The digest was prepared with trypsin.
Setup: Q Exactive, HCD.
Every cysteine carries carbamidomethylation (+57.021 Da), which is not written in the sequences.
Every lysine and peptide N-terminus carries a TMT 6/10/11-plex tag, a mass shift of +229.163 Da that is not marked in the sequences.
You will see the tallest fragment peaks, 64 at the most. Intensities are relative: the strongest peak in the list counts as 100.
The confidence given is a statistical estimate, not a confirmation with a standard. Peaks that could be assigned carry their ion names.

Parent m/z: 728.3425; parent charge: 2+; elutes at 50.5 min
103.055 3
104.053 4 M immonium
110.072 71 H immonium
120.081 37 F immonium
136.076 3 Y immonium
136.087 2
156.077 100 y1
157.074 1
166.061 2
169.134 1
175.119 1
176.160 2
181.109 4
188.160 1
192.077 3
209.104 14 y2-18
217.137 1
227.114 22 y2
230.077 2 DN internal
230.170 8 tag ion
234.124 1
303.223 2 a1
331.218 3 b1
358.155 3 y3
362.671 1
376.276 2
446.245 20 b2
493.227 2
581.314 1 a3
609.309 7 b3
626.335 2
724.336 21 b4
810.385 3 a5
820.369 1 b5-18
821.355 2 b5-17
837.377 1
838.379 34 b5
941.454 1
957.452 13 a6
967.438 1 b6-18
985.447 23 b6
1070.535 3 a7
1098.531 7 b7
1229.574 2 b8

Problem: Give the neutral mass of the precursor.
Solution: The m/z less the proton mass (1.00728), all multiplied by 2, is 1454.670 Da.

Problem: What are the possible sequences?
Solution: {"TDYDNFLMAH": "secure, 99%"}

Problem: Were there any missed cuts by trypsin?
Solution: No missed sites.

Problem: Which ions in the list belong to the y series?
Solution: y1, y2 and y3.

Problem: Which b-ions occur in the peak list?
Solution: b1, b2, b3, b4, b5, b6, b7 and b8.

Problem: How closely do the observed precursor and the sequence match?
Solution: The computed m/z is 728.3424; the error is therefore +0.1 ppm.